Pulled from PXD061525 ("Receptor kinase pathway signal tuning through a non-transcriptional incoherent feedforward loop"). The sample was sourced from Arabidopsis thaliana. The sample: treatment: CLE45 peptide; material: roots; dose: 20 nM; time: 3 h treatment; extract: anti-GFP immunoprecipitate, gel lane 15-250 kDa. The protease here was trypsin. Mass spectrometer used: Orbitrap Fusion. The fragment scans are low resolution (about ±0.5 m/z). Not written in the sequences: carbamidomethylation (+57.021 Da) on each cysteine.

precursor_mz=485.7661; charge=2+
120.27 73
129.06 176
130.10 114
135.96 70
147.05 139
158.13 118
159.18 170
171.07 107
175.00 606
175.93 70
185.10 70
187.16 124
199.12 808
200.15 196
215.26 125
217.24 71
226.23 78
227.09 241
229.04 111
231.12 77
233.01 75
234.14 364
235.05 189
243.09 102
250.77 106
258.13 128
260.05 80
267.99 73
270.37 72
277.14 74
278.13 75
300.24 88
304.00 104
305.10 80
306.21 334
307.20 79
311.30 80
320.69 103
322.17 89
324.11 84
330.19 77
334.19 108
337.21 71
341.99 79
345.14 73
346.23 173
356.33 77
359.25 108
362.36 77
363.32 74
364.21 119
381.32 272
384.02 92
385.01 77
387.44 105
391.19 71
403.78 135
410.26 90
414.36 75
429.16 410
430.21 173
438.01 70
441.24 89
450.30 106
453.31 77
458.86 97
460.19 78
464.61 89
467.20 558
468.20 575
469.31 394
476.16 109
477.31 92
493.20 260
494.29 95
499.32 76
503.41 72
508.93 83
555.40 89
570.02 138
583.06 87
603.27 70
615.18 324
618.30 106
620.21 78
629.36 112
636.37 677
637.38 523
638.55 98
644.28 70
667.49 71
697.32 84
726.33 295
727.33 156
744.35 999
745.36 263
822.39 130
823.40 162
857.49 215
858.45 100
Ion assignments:
129.06,y1-H2O
147.05,y1
199.12,a2
227.09,b2
234.14,y2
356.33,b3
381.32,y3
429.16,y7^2
468.20,y4
503.41,b4
615.18,y5
744.35,y6
745.36,y6 isotope
857.49,y7
858.45,y7 isotope
Call: LIEFSFSK
Confidence in the match: almost certain, 99%
Also possible: none
PTMs: none | Molecular formula: C47H71N9O13 | Precursor error: +0.5 ppm | Intensity explained: 31% | Bond coverage: 7 of 7 | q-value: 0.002